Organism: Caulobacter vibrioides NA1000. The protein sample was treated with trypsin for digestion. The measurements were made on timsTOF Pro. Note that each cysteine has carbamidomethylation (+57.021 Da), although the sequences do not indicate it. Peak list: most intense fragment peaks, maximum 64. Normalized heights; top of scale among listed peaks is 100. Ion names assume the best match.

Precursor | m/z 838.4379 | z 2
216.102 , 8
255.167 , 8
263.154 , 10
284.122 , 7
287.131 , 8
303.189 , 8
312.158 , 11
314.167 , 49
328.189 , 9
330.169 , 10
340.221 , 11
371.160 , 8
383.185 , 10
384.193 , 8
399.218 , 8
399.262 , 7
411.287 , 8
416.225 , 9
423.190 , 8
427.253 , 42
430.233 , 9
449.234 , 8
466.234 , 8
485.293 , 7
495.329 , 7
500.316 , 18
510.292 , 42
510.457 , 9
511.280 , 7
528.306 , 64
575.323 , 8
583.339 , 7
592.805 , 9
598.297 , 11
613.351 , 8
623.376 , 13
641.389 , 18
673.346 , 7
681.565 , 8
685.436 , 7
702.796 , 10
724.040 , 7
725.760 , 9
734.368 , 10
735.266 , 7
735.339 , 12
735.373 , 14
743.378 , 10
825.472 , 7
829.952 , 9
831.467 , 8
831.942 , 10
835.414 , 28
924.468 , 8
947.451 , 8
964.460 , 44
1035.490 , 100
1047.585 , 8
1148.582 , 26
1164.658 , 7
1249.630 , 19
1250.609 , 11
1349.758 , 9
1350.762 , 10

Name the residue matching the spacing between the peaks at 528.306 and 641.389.
With a residue mass of 113.084, leucine or isoleucine (L/I) matches the gap of 113.083.

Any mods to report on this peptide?
No, there is none to report.

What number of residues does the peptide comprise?
The peptide has 15 residues.

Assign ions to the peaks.
734.37: y6
835.41: y7 +T
964.46: y8 +E
1035.49: y9 +A
1148.58: y10 +I
1249.63: y11 +T
427.25: b4
528.31: b5 +T
641.39: b6 +I
485.29: y4-18
673.35: y12-17^2+
510.29: b5-18
623.38: b6-18
399.26: a4

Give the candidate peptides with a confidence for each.
1) DVVLTIAETCAQISR (near certain)

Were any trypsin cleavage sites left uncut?
None.

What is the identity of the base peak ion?
It is y9 at m/z 1035.490: the last 9 residues (AETCAQISR), charge 1+.